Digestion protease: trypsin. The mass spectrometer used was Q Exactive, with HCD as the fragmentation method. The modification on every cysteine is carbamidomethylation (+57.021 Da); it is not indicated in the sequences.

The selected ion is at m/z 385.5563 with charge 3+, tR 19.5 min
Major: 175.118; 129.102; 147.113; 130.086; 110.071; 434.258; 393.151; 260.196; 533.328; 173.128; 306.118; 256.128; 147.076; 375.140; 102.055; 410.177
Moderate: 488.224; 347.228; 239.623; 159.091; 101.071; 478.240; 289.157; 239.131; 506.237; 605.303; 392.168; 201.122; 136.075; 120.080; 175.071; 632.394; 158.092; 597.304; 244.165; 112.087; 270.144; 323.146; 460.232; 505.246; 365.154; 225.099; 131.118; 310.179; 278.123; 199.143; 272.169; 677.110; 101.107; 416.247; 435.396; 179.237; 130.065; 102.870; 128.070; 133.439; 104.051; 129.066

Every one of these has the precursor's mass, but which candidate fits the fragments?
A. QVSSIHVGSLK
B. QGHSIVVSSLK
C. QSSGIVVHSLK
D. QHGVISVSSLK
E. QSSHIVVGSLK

Answer: B
Counting the matched b and y ions gives 3 for A, 8 for B, 3 for C, 6 for D and 3 for E.

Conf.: 99%
Peak annotations: 101.07 a1, 101.11 Imm-K, 110.07 Imm-H, 129.10 y1-H2O, 130.09 y1-NH3, 147.08 internal SS-CO, 147.11 y1, 158.09 a2, 173.13 internal SI-CO, 175.07 internal SS, 199.14 internal VV, 201.12 internal SI, 225.10 internal HS, 260.20 y2, 306.12 b3-NH3, 323.15 b3, 347.23 y3, 392.17 b4-H2O, 393.15 b4-NH3, 410.18 b4, 416.25 y4-H2O, 434.26 y4, 505.25 b5-H2O, 506.24 b5-NH3, 533.33 y5, 605.30 b6-NH3, 632.39 y6